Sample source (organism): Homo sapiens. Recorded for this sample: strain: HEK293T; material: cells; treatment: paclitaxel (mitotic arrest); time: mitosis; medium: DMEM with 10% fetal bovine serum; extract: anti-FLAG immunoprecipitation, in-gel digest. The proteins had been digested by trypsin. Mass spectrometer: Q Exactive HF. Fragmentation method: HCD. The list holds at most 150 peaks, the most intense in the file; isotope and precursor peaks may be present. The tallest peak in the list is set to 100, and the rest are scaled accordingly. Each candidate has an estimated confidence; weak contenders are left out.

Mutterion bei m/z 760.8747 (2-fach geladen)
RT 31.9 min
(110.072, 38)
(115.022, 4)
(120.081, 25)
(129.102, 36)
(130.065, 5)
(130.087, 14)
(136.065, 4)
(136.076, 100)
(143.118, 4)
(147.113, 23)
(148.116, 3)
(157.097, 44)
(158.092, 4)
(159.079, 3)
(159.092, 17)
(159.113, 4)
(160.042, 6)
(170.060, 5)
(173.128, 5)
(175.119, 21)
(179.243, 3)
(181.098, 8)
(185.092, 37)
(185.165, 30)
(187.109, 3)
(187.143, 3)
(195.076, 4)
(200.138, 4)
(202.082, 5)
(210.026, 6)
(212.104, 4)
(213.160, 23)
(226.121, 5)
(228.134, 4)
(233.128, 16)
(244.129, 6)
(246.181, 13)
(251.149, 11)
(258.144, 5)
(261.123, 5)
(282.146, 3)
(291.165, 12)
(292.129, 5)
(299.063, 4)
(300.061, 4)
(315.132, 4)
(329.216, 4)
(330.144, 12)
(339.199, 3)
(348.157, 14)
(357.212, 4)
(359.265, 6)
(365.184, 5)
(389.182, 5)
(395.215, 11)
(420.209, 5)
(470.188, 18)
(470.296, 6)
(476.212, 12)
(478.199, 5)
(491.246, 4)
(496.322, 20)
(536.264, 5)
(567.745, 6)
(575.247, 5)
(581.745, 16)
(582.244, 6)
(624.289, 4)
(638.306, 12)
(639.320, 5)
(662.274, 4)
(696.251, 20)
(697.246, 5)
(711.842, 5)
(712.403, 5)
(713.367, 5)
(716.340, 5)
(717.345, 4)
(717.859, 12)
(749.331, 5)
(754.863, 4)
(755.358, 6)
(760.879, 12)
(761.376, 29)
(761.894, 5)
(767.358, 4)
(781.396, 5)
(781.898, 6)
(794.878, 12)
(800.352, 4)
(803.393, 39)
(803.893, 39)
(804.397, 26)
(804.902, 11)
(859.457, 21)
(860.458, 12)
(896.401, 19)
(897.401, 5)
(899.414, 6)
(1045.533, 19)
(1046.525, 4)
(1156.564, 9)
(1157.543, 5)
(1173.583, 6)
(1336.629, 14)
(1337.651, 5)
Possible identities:
* SPYQE(+57.02)FTDHLVK: probable, 90%
Modifications: carbamidomethylation on E5 | Formula: C69H101N17O22 | Calculated monoisotopic mass: 1519.7307 Da | Error: +2.7 ppm | Cleavages seen: 9 of 11 | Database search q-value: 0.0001 | Source protein: Small ribosomal subunit protein uS5 (RPS2, P15880) | Protein positions: 264-275 | Protein's organism: Homo sapiens | Neutral mass: 1519.735 Da
Peak annotations: Imm-H at 110.072, Imm-F at 120.081, y1-H2O at 129.102, y1-NH3 at 130.087, Imm-Y at 136.076, y1 at 147.113, y1 M+1 at 148.116, a2 at 157.097, b2 at 185.092, int LV-CO at 185.165, int LV at 213.160, int PY-CO at 233.128, y2 at 246.181, int HL at 251.149, int PY at 261.123, int YQ at 292.129, int QE(+57.02) at 315.132, b3-H2O at 330.144, b3 at 348.157, y3 at 359.265, int PYQ at 389.182, b4 at 476.212, y4 at 496.322, int PYQE(+57.02) at 575.247, b9++ at 581.745, b9++ M+1 at 582.244, b5 at 662.274, y6 at 712.403, y7 at 859.457, y7 M+1 at 860.458, y8 at 1045.533, y9-NH3 at 1156.564, y9 at 1173.583, y10 at 1336.629